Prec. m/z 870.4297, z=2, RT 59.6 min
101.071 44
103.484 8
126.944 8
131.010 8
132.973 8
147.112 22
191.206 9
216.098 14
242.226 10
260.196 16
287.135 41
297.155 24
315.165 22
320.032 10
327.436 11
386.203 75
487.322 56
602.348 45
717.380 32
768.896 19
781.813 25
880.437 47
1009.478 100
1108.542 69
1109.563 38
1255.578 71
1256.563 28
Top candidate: VSQAVM[Oxidation]VEYDN[Deamidated]GGLIK (very strong)
Mods: oxidation on M6 and deamidation on N11; Monoisotopic mass: 1738.8448 Da; Precursor mass error: +0.1 ppm; Intensity explained: 79%; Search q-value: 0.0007; Neutral mass: 1738.845 Da; Order taken from the database: V1-Q3, G12-L14
Annotation: 147.112 [y1 +K], 260.196 [y2 +I], 487.322 [y5 +GGL], 602.348 [y6 +N[Deamidated]], 717.380 [y7 +D], 880.437 [y8 +Y], 1009.478 [y9 +E], 1108.542 [y10 +V], 1255.578 [y11 +M[Oxidation]], 315.165 [b3 +VSQ], 386.203 [b4 +A], 297.155 [b3-H2O], 216.098 [int. SQ], 287.135 [int. SQA], 101.071 [immonium Q]

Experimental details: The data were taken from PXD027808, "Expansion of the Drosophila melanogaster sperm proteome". The sample originates from Drosophila melanogaster. Sample details: strain: w1118; material: sperm from seminal vesicles; time: 7 days old; medium: cornmeal medium. The protease used was trypsin. The experiment used Q Exactive as its mass spectrometer.